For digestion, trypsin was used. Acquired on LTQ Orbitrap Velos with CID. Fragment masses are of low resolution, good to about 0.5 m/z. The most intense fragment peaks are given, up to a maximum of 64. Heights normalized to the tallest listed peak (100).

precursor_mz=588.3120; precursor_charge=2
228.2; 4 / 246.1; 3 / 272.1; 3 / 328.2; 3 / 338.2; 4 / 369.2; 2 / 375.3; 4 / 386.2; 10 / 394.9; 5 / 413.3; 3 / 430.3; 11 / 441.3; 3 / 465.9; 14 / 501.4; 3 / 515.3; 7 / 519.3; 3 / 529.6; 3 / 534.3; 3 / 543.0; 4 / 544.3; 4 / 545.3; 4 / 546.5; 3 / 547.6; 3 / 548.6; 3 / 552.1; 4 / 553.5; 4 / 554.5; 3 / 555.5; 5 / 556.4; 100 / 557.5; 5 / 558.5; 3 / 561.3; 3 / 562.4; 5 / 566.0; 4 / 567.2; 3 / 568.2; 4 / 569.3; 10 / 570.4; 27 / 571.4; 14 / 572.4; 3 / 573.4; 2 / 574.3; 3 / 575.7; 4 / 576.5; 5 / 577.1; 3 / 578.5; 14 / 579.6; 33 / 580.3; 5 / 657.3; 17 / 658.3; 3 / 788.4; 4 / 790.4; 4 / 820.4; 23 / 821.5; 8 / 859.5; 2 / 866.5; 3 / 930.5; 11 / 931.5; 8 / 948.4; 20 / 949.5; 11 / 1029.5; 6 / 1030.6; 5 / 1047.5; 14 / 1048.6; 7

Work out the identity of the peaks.
y2+	272.1
y3+	386.2
y4+	515.3
y6+	657.3
y7+	820.4
y8+	948.4
y9+	1047.5
b2+	228.2
b4+	519.3
b7+	790.4
y3-NH3+	369.2
y5-H2O+	568.2
y5-NH3+	569.3
y8-H2O+	930.5
y8-H2O++	465.9
y9-H2O+	1029.5
b3-H2O+	338.2
a3+	328.2
p-H2O++	579.6
y6+ M+1	658.3
y7+ M+1	821.5
y8-H2O+ M+1	931.5
y8+ M+1	949.5
y9-H2O+ M+1	1030.6
y9+ M+1	1048.6

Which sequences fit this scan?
{"KVQYAAENPR": "confident, 99%"}

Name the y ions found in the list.
y2, y3, y4, y6, y7, y8 and y9.

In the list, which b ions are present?
b2, b4 and b7.

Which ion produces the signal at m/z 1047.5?
The peak at m/z 1047.5 belongs to y9+, i.e. the last 9 residues (VQYAAENPR), charge 1+.